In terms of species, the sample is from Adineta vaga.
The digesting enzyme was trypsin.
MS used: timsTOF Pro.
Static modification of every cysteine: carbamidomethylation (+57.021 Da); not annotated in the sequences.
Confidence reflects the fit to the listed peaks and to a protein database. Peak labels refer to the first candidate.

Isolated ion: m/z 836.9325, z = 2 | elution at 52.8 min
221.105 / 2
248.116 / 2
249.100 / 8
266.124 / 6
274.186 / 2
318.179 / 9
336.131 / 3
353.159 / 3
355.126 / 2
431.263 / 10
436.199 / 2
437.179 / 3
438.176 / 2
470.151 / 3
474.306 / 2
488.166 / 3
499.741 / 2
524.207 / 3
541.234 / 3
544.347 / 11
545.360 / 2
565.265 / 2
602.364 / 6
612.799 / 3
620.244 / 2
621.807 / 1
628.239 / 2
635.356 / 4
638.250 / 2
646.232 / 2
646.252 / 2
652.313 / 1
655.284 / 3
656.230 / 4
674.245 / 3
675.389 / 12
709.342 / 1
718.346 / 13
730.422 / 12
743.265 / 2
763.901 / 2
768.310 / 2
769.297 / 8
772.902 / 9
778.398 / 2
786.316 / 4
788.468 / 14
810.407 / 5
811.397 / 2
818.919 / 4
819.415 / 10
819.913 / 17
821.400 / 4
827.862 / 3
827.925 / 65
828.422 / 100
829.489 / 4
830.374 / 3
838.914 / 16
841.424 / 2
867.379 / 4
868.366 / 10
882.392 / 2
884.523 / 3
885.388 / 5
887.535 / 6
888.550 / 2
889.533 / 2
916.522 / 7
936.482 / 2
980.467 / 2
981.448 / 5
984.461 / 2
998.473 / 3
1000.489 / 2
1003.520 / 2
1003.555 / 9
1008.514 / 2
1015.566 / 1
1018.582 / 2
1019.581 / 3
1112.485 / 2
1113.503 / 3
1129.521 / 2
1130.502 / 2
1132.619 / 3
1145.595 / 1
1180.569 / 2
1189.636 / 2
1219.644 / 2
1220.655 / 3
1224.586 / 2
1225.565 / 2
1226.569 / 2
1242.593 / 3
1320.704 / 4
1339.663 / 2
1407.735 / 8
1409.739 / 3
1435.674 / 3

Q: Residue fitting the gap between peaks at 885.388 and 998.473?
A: Spacing 113.085 -> leucine or isoleucine (L/I), residue mass 113.084.

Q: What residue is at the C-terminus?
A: The residue is lysine (K).

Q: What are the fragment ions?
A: 318.179 [y3]; 431.263 [y4]; 544.347 [y5]; 675.389 [y6]; 788.468 [y7]; 887.535 [y8]; 1018.582 [y9]; 1132.619 [y10]; 1219.644 [y11]; 1320.704 [y12]; 1407.735 [y13]; 772.902 [y14²⁺]; 266.124 [b2]; 353.159 [b3]; 541.234 [b5]; 655.284 [b6]; 786.316 [b7]; 885.388 [b8]; 998.473 [b9]; 499.741 [b9²⁺]; 1129.521 [b10]; 565.265 [b10²⁺]; 1242.593 [b11]; 621.807 [b11²⁺]; 763.901 [y14-H2O²⁺]; 248.116 [b2-H2O]; 249.100 [b2-NH3]; 336.131 [b3-NH3]; 436.199 [b4-H2O]; 437.179 [b4-NH3]; 524.207 [b5-NH3]; 638.250 [b6-NH3]; 768.310 [b7-H2O]; 769.297 [b7-NH3]; 867.379 [b8-H2O]; 868.366 [b8-NH3]; 980.467 [b9-H2O]; 981.448 [b9-NH3]; 1112.485 [b10-NH3]; 1224.586 [b11-H2O]; 1225.565 [b11-NH3]; 612.799 [b11-H2O²⁺]; 827.925 [prec-H2O²⁺]; 828.422 [prec-NH3²⁺]; 1220.655 [y11 13C]; 1226.569 [b11-NH3 13C]

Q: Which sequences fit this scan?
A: QHSTSNMVIMLIGNK, 0.99

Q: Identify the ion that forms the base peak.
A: m/z: 828.422 | Ion: prec-NH3²⁺ | Description: the whole peptide after loss of ammonia